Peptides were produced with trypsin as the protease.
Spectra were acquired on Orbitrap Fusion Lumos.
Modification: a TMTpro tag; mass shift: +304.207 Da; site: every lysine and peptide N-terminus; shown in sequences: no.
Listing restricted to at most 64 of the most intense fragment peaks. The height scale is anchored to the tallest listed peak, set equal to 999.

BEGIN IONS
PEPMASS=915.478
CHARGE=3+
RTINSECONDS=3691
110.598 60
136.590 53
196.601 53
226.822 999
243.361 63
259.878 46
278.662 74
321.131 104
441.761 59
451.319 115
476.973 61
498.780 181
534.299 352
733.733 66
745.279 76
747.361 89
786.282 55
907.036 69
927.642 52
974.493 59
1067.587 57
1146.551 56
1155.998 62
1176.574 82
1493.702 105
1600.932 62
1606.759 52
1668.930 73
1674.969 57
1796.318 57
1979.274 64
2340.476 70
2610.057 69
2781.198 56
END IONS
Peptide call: HNINVNAIAPGYMATNNTQQLR (fairly confident)
Formula: C111[13C]7H191N35[15N]2O36S
Intensity explained: 29%
Bond coverage: 7 of 21
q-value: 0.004
Residues the ladder does not order: H1-N2, I3-V5, I8-A9, P10-Y12, M13-A14, T15-R22
Peak identities: 278.662 = b_2^2+, 441.761 = b_5^2+, 498.780 = b_6^2+, 534.299 = b_7^2+, 747.361 = y_13^2+, 974.493 = y_8, 1067.587 = b_7, 1176.574 = y_10, 1493.702 = y_13